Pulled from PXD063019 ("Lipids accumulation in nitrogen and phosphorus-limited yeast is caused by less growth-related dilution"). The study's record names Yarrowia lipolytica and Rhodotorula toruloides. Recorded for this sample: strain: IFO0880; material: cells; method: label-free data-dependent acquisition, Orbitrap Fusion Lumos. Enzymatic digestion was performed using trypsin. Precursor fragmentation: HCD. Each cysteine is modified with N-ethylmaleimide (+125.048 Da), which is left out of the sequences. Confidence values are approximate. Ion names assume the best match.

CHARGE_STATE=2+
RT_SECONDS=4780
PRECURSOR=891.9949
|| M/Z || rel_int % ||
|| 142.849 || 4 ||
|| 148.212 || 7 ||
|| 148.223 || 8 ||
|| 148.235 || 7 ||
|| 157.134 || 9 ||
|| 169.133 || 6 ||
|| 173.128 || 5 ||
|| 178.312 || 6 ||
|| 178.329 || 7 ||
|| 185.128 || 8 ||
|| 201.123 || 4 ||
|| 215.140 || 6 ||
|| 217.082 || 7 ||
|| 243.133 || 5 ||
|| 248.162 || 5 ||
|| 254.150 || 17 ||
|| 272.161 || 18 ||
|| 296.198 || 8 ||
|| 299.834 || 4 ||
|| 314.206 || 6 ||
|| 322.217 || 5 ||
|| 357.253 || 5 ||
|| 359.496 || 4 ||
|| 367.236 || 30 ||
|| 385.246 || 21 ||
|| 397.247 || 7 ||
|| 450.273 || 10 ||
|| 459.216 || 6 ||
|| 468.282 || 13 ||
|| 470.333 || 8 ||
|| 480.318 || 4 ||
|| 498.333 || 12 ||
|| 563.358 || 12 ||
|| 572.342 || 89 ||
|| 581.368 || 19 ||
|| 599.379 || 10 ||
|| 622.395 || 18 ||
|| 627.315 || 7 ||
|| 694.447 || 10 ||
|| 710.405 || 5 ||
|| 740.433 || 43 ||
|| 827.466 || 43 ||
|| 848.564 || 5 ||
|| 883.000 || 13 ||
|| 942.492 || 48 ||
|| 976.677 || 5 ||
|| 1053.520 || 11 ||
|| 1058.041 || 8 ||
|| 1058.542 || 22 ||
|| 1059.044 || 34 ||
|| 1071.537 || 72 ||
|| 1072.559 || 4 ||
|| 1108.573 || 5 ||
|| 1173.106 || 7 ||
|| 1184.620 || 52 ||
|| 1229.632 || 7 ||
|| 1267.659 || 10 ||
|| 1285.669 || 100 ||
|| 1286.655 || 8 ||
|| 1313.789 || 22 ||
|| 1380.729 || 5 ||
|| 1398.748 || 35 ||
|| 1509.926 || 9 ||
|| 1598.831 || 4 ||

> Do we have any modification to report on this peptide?
No, there is none to report.

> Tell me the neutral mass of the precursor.
The expression (m/z − 1.00728) × 2 evaluates to 1781.975 Da.

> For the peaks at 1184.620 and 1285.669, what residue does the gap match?
The difference is 101.049, which corresponds to threonine (T), residue mass 101.048.

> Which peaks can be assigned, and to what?
248.162 is y2 +TK, 572.342 is y6, 740.433 is y8 +PA, 827.466 is y9 +S, 942.492 is y10 +D, 1071.537 is y11 +E, 1184.620 is y12 +L, 1285.669 is y13 +T, 1398.748 is y14 +L, 185.128 is b2 +AL, 272.161 is b3 +S, 385.246 is b4 +L, 498.333 is b5 +L, 599.379 is b6 +T, 1053.520 is y11-H2O, 1267.659 is y13-H2O, 254.150 is b3-H2O, 367.236 is b4-H2O, 480.318 is b5-H2O, 581.368 is b6-H2O, 694.447 is b7-H2O, 157.134 is a2, 357.253 is a4, 470.333 is a5, 883.000 is prec-H2O++, 173.128 is internal LS-CO, 201.123 is internal LS, 215.140 is internal LT, 243.133 is internal LE, 296.198 is internal LSL-H2O, 314.206 is internal LSL

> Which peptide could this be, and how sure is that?
ALSLLTLEDSPAPGGLTK - near certain

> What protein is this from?
Superkiller protein 3 (AAT19DRAFT_10385, A0A2T0A0J2, Rhodotorula toruloides), residues 1293 to 1310 (other genes whose proteins hold it: 1).

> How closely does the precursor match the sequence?
Expected m/z 891.9960; deviation -1.3 ppm.

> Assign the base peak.
m/z: 1285.669 | Ion: y13 | Description: the last 13 residues (TLEDSPAPGGLTK), charge 1+

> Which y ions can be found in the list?
y2, y6, y8, y9, y10, y11, y12, y13 and y14.